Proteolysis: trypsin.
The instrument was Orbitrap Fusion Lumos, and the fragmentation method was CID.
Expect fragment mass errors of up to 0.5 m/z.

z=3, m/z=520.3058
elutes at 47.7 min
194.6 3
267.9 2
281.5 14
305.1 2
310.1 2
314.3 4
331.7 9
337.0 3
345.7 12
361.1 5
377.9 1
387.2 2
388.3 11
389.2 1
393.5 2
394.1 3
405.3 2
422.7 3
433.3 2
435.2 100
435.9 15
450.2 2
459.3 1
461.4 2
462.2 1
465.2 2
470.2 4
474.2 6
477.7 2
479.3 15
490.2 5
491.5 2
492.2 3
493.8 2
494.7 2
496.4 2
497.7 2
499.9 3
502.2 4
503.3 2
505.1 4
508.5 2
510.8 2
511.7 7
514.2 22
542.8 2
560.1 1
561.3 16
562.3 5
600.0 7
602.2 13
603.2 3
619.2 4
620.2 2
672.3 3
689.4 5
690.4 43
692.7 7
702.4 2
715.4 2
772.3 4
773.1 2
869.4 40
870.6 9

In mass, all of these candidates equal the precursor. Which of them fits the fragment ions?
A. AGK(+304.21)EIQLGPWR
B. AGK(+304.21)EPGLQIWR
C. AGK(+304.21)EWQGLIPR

Answer: B (AGK(+304.21)EPGLQIWR). The counts of b and y ions that match are 11 for A, 18 for B and 8 for C.

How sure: confident, 99%
Fragment ions:
- b3 2+, 281.5
- b4 2+, 345.7
- y2, 361.1
- b5 2+, 394.1
- b6 2+, 422.7
- y7 2+, 435.2
- y3, 474.2
- b7 2+, 479.3
- y8 2+, 499.9
- precursor-H2O 3+, 514.2
- b3, 561.3
- b3 isotope, 562.3
- b9 2+, 600.0
- y4, 602.2
- y4 isotope, 603.2
- b4-H2O, 672.3
- b4, 690.4
- y6, 772.3
- y6 isotope, 773.1
- y7, 869.4
- y7 isotope, 870.6